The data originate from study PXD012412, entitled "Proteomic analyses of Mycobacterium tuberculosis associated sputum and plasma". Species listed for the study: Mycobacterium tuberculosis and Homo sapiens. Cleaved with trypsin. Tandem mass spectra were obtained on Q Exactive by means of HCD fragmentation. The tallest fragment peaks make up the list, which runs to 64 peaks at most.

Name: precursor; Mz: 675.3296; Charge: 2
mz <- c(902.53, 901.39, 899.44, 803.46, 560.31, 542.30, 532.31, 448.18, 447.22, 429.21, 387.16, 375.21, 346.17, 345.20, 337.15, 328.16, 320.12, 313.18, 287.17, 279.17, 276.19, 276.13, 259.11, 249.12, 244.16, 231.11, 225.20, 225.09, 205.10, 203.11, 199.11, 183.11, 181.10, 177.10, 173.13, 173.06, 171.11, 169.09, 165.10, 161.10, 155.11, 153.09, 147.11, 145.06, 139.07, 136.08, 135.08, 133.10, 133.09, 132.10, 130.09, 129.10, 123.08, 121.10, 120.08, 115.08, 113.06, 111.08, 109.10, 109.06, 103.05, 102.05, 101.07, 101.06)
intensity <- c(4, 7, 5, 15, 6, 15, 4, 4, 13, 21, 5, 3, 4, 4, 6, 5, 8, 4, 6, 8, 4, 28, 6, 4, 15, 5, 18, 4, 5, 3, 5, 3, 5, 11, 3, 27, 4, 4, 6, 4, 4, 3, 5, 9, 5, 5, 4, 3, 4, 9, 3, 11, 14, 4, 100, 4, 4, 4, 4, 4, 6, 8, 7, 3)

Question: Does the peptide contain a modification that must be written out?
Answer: Yes, the peptide has carbamylation on the N-terminus.

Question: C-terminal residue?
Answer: L/I (leucine or isoleucine).

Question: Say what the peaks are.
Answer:
132.10,y1 +L
279.17,y2 +F
173.06,b1 +[Carbamyl]-E
542.30,b4 +KLQ
901.39,b7 +DED
145.06,a1
101.07,immonium Q
102.05,immonium E
120.08,immonium F

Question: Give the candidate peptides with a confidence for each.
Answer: {"[Carbamyl]-EKLQDEDLGFL": "90%"}

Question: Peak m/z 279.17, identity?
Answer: Ion: y2. m/z: 279.17. Corresponds to the last 2 residues (FL), charge 1+.

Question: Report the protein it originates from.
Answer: Complement factor B (CFB, P00751, Homo sapiens), residues 754 to 764.